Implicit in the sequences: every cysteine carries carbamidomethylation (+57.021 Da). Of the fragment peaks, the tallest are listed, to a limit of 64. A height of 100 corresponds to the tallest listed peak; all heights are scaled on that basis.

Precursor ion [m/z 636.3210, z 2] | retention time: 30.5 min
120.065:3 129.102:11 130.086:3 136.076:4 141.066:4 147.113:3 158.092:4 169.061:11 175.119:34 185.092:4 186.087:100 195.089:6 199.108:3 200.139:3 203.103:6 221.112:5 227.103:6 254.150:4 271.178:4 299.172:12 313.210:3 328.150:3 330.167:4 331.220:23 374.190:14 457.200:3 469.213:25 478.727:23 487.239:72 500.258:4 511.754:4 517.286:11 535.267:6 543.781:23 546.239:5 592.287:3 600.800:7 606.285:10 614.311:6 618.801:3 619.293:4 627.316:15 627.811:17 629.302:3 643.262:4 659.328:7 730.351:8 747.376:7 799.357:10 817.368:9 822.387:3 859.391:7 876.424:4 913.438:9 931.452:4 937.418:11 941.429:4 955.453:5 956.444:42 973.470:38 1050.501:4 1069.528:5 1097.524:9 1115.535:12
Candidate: ANLPETEGERR (99%)
PTMs: none
Elemental formula: C51H86N18O20
Calculated monoisotopic mass: 1270.6266 Da
Error: +0.7 ppm
Backbone bonds with an ion: 8 of 10
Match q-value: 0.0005
Source protein: Vitellogenin domain-containing protein (apobb.1, A0A8C4GX89)
Taxon: Dicentrarchus labrax
Neutral mass: 1270.627 Da
Peptide ends: one end was not made by the enzyme
Fragment matches:
- a2, 158.092
- b2-NH3, 169.061
- y1, 175.119
- b2, 186.087
- int(PE-CO), 199.108
- int(PE), 227.103
- a3, 271.178
- b3, 299.172
- y2-H2O, 313.210
- int(PET), 328.150
- y2, 331.220
- y6^2+, 374.190
- y8-NH3^2+, 478.727
- y8^2+, 487.239
- y4-NH3, 500.258
- y4, 517.286
- y9-NH3^2+, 535.267
- y9^2+, 543.781
- y10-NH3^2+, 592.287
- y10^2+, 600.800
- precursor-H2O^2+, 627.316
- precursor-NH3^2+, 627.811
- y5-NH3, 629.302
- int(PETEGE), 643.262
- y6-NH3, 730.351
- y6, 747.376
- y7-NH3, 859.391
- y7, 876.424
- b9, 941.429
- y8-H2O, 955.453
- y8-NH3, 956.444
- y8, 973.470
- y9-NH3, 1069.528
- b10, 1097.524

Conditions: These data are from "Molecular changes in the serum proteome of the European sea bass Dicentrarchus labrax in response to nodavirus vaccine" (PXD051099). Sample organism: Dicentrarchus labrax. Sample conditions: material: blood serum. enzyme=trypsin. Instrument | Orbitrap Exploris 480.